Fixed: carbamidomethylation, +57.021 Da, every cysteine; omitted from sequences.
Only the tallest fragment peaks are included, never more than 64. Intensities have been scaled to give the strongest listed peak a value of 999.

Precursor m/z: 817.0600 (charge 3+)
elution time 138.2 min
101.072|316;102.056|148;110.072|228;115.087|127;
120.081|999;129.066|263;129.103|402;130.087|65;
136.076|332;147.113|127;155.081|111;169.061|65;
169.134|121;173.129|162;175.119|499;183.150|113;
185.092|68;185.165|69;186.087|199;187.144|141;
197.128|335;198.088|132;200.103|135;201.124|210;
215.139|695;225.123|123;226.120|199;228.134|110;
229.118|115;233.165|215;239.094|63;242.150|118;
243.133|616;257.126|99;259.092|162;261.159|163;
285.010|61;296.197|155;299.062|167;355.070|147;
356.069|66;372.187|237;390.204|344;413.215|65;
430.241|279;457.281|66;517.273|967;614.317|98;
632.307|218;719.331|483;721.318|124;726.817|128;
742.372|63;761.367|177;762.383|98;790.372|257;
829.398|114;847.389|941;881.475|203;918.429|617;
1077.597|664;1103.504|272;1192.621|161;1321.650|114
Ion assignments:
imm(Q)	101.072
a1	102.056
imm(F)	120.081
internal AG	129.066
y1	175.119
internal SP	185.092
internal QG	186.087
internal QA	200.103
a2	215.139
b2-H2O	225.123
internal LF-CO	233.165
internal IQ	242.150
b2	243.133
internal QAG	257.126
internal EE	259.092
internal LF	261.159
b3-H2O	372.187
b3	390.204
y4-NH3	413.215
y4	430.241
y5	517.273
b5-H2O	614.317
y6	632.307
y7	719.331
b6	761.367
y8	790.372
y9	847.389
y10	918.429
y12	1103.504
Top hit: ELFIEEIQAGSQGQAGASDSPSAR via the M+1 peak
Match probability: 0.90
Modified residues: none
Chemical formula: C102H162N30O40
Calculated monoisotopic mass: 2447.1565 Da
Matched intensity: 64%
Cleavages seen: 12 of 23
Protein: Homeobox protein cut-like 1 (CUX1, P39880)
Residues whose order the peaks leave open: E1-L2, I4-E6, I7-Q12, G13-Q14, P21-A23

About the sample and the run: The sample comes from Homo sapiens. Experimental condition: material: peripheral blood mononuclear cells; treatment: inflammatory stimulation plus dexamethasone; extract: nuclear proteins; method: Q Exactive LC-MS/MS. For digestion, trypsin was used. The data were collected using HCD fragmentation.